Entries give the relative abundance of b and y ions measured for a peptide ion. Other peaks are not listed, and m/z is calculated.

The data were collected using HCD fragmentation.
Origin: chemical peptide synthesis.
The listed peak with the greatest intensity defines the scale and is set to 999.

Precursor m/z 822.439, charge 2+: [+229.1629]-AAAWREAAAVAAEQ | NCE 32
peak 147.076 490 <y1>; peak 276.119 150 <y2>; peak 301.207 220 <b1>; peak 347.156 100 <y3>; peak 372.244 140 <b2>; peak 418.193 110 <y4>;
peak 443.282 100 <b3>; peak 528.793 110 <b8^2>; peak 564.312 370 <b9^2>; peak 613.846 509 <b10^2>; peak 649.364 759 <b11^2>; peak 684.883 659 <b12^2>;
peak 749.404 999 <b13^2>; peak 1056.579 70 <b8>; peak 1127.616 100 <b9>; peak 1226.684 100 <b10>; peak 1297.721 90 <b11>; peak 1368.759 70 <b12>;
peak 1497.801 50 <b13>

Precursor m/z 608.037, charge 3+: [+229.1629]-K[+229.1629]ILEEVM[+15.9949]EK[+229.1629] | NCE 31
peak 350.760 143 <b2^2>; peak 376.276 285 <y1>; peak 407.302 428 <b3^2>; peak 471.823 428 <b4^2>; peak 505.318 285 <y2>; peak 536.344 999 <b5^2>;
peak 585.879 999 <b6^2>; peak 652.354 285 <y3>; peak 659.396 143 <b7^2>; peak 723.918 143 <b8^2>

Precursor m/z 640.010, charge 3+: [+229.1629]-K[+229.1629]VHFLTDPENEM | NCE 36
peak 150.058 100 <y1>; peak 279.101 10 <y2>; peak 343.752 20 <b2^2>; peak 393.144 20 <y3>; peak 412.281 230 <b3^2>; peak 485.816 250 <b4^2>;
peak 542.358 200 <b5^2>; peak 587.428 30 <b1>; peak 592.881 90 <b6^2>; peak 650.395 999 <b7^2>; peak 686.497 20 <b2>; peak 698.921 30 <b8^2>;
peak 763.443 110 <b9^2>; peak 820.464 40 <b10^2>; peak 823.555 20 <b3>; peak 1299.782 10 <b7>

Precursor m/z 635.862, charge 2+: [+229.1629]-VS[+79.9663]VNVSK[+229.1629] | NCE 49
peak 329.239 979 <b1>; peak 376.276 699 <y1>; peak 463.308 999 <y2>; peak 562.376 260 <y3>; peak 676.419 270 <y4>; peak 775.488 70 <y5>

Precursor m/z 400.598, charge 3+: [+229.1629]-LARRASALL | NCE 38
peak 132.102 999 <y1>; peak 245.186 163 <y2>; peak 285.700 61 <b3^2>; peak 343.254 184 <b1>; peak 363.750 163 <b4^2>; peak 399.269 41 <b5^2>;
peak 414.291 82 <b2>; peak 429.269 102 <y8^2>; peak 442.785 856 <b6^2>; peak 478.304 652 <b7^2>; peak 534.846 102 <b8^2>; peak 570.393 41 <b3>;
peak 884.563 82 <b6>

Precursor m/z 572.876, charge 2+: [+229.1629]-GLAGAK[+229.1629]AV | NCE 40
peak 287.192 709 <b1>; peak 400.276 999 <b2>; peak 471.313 889 <b3>; peak 478.818 819 <b6^2>; peak 546.381 799 <y3>; peak 599.371 959 <b5>;
peak 674.440 539 <y5>; peak 745.477 889 <y6>; peak 858.561 430 <y7>

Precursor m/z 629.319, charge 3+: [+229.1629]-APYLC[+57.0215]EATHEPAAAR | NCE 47
peak 175.119 380 <y1>; peak 246.156 50 <y2>; peak 301.207 879 <b1>; peak 317.193 60 <y3>; peak 376.196 20 <y7^2>; peak 388.230 60 <y4>;
peak 398.260 190 <b2>; peak 485.283 999 <y5>; peak 561.323 819 <b3>; peak 614.326 170 <y6>; peak 674.407 370 <b4>; peak 751.385 100 <y7>;
peak 834.438 80 <b5>; peak 852.432 50 <y8>; peak 923.469 40 <y9>; peak 963.481 100 <b6>; peak 1034.518 40 <b7>; peak 1052.512 20 <y10>;
peak 1212.543 10 <y11>

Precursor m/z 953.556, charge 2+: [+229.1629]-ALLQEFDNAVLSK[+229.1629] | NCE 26
peak 301.207 470 <b1>; peak 376.276 460 <y1>; peak 414.291 689 <b2>; peak 463.308 799 <y2>; peak 527.375 889 <b3>; peak 576.392 799 <y3>;
peak 655.434 599 <b4>; peak 675.460 340 <y4>; peak 746.497 210 <y5>; peak 784.477 619 <b5>; peak 860.540 999 <y6>; peak 931.545 310 <b6>;
peak 975.567 320 <y7>; peak 1046.572 869 <b7>; peak 1122.636 490 <y8>; peak 1160.615 160 <b8>; peak 1231.652 290 <b9>; peak 1251.678 380 <y9>;
peak 1330.720 410 <b10>; peak 1379.737 400 <y10>; peak 1443.804 300 <b11>; peak 1492.821 270 <y11>; peak 1530.837 130 <b12>; peak 1605.905 170 <y12>

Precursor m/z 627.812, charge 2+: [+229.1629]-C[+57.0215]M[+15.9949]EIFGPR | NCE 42
peak 175.119 859 <y1>; peak 272.172 325 <y2>; peak 329.193 418 <y3>; peak 390.201 813 <b1>; peak 476.262 302 <y4>; peak 589.346 999 <y5>;
peak 666.279 395 <b3>; peak 718.388 349 <y6>; peak 779.363 186 <b4>; peak 926.431 46 <b5>

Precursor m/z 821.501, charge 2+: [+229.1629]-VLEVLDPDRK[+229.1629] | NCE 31
peak 329.239 140 <b1>; peak 376.276 140 <y1>; peak 442.323 70 <b2>; peak 532.377 210 <y2>; peak 536.322 30 <y7^2>; peak 571.365 120 <b3>;
peak 633.866 20 <b9^2>; peak 657.385 20 <y9^2>; peak 670.434 80 <b4>; peak 744.457 999 <y4>; peak 783.518 60 <b5>; peak 859.484 30 <y5>;
peak 898.545 819 <b6>; peak 972.568 40 <y6>; peak 1071.636 50 <y7>; peak 1110.624 110 <b8>; peak 1200.679 40 <y8>; peak 1313.763 70 <y9>

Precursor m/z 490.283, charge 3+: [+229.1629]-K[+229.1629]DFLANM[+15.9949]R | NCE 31
peak 175.119 140 <y1>; peak 294.218 70 <b1^2>; peak 351.731 999 <b2^2>; peak 425.265 130 <b3^2>; peak 481.807 170 <b4^2>; peak 507.234 20 <y4>;
peak 517.326 220 <b5^2>; peak 574.347 310 <b6^2>; peak 620.318 40 <y5>; peak 647.865 70 <b7^2>; peak 767.387 110 <y6>; peak 882.414 10 <y7>

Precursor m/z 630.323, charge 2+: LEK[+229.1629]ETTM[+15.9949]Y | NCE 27
peak 182.081 90 <y1>; peak 243.134 100 <b2>; peak 329.117 839 <y2>; peak 365.221 40 <b4^2>; peak 415.745 70 <b5^2>; peak 430.164 390 <y3>;
peak 466.269 110 <b6^2>; peak 509.260 70 <y6^2>; peak 531.212 50 <y4>; peak 539.786 440 <b7^2>; peak 573.781 40 <y7^2>; peak 600.392 310 <b3>;
peak 660.255 40 <y5>; peak 729.434 460 <b4>; peak 830.482 809 <b5>; peak 931.530 999 <b6>; peak 1017.512 220 <y6>; peak 1078.565 50 <b7>;
peak 1146.555 30 <y7>

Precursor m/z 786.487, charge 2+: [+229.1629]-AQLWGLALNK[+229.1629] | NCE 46
peak 301.207 649 <b1>; peak 376.276 170 <y1>; peak 429.266 999 <b2>; peak 490.319 160 <y2>; peak 542.350 310 <b3>; peak 603.403 90 <y3>;
peak 674.440 80 <y4>; peak 728.429 110 <b4>; peak 785.451 250 <b5>; peak 787.524 20 <y5>; peak 844.545 60 <y6>; peak 898.535 90 <b6>;
peak 969.572 30 <b7>; peak 1030.625 20 <y7>